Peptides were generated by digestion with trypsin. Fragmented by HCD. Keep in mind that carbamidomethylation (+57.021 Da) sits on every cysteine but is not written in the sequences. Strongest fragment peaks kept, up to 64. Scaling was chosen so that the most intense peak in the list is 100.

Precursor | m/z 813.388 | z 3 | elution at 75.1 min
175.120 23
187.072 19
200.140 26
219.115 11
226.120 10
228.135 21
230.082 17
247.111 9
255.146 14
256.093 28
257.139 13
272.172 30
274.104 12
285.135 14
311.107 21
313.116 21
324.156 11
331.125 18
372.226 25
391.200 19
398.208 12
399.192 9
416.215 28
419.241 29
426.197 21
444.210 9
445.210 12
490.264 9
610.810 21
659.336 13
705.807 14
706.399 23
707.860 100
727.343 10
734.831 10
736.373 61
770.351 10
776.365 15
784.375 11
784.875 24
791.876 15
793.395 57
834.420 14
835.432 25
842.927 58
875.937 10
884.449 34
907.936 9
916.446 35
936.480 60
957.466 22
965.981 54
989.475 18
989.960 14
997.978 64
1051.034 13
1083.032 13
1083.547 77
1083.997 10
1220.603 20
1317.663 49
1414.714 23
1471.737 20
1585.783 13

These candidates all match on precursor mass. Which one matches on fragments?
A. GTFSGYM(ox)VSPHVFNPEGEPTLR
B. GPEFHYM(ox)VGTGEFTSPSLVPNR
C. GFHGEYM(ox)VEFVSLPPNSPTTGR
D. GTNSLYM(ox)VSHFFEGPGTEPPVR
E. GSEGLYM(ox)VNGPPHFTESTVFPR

E fits best. Matched b and y ions by option: 1 for A, 1 for B, 1 for C, 1 for D and 24 for E.

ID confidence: 99%
Fragment annotation: y1 (175.120); internal EG (187.072); internal M(ox)V-CO (219.115); internal M(ox)V (247.111); y2-NH3 (255.146); b3-H2O (256.093); internal HF-CO (257.139); y2 (272.172); b3 (274.104); internal HF (285.135); internal YM(ox) (311.107); b4-H2O (313.116); b4 (331.125); a5 (416.215); y3 (419.241); b5-H2O (426.197); b5 (444.210); y10++ (610.810); y11++ (659.336); y12++ (707.860); y13++ (736.373); y14-NH3++ (784.875); y14++ (793.395); y15-NH3++ (834.420); y7 (835.432); y15++ (842.927); y16-CH4SO++ (884.449); y16-NH3++ (907.936); y16++ (916.446); y8 (936.480); y17-CH4SO++ (965.981); y17++ (997.978); y19-CH4SO++ (1051.034); y19++ (1083.032); y9 (1083.547); b20++ (1083.997); y10 (1220.603); y11 (1317.663); y12 (1414.714); y13 (1471.737); y14 (1585.783)